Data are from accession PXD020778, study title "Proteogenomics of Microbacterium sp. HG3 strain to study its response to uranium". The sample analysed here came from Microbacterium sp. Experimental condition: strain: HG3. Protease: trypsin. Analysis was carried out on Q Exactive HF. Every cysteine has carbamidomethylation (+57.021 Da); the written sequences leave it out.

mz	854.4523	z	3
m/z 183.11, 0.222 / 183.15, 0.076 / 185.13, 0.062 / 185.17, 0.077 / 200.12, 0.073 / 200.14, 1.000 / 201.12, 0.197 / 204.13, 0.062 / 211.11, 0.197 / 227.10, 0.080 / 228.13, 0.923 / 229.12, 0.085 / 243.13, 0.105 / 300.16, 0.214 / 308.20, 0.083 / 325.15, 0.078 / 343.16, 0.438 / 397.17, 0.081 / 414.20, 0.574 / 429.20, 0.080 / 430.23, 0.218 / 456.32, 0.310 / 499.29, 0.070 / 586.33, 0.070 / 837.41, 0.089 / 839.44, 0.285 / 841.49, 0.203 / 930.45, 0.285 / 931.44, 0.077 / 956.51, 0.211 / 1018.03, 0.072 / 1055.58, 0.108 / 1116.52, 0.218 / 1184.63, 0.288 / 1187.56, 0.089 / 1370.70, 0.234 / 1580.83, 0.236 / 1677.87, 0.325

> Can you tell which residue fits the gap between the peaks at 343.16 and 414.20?
Observed 71.04, residue mass 71.04, matched to alanine (A).

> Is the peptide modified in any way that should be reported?
Modifications to report: none.

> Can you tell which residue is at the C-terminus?
Lysine (K).

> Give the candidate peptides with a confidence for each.
NLDAIEVEPPLWEVDAALRPEGK [strong, 90%]

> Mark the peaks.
{"a2": 200.14, "b2": 228.13, "b4": 414.20, "b3": 343.16, "y11": 1184.63, "y15++": 839.44, "y14": 1580.83, "y12": 1370.70, "y4": 430.23, "int LDA": 300.16, "y9": 956.51, "y8": 841.49, "int LD-CO": 201.12, "b2-NH3": 211.11, "y10": 1055.58, "int IE": 243.13, "int LD": 229.12, "int PPL": 308.20, "b4-NH3": 397.17, "int DAIE": 429.20, "int EP": 227.10, "b3-H2O": 325.15, "y18++": 1018.03, "y5": 586.33, "int AI": 185.13, "y2": 204.13}

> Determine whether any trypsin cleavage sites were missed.
None were missed.

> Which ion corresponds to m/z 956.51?
Assignment for m/z 956.51: y9, i.e. the last 9 residues (DAALRPEGK), charge 1+.

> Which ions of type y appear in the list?
y2, y4, y5, y8, y9, y10, y11, y12, y14, y15 and y18.